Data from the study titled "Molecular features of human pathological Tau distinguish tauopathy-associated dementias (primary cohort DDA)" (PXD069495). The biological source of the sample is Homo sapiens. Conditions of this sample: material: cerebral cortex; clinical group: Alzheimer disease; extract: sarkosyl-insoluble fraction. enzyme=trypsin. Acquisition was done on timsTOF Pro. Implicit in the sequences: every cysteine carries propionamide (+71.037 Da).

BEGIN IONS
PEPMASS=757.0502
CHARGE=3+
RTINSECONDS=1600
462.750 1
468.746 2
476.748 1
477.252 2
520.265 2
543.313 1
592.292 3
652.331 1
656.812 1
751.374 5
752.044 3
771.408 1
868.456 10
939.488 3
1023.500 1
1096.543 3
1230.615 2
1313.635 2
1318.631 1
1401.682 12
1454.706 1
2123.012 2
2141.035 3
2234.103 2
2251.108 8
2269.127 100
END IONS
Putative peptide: KPNTVSTSHSGSFAPNNPDLAK - confident
Chemical formula: C97H153N29O34 | Calculated monoisotopic mass: 2268.1135 Da | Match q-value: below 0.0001 | From protein: Rap1 GTPase-activating protein 1 (RAP1GAP, P47736) | Residues: 451-472 | Precursor neutral mass: 2268.129 Da | Order taken from the database: P2-S8, P18-A21
What each peak is: 476.748 b9++; 520.265 b10++; 543.313 y5; 592.292 b12++; 751.374 precursor-NH3+++; 771.408 y7; 868.456 y8; 939.488 y9; 1096.543 b11; 1230.615 y12; 1401.682 b14; 1454.706 y14; 2123.012 b21; 2141.035 y21; 2269.127 precursor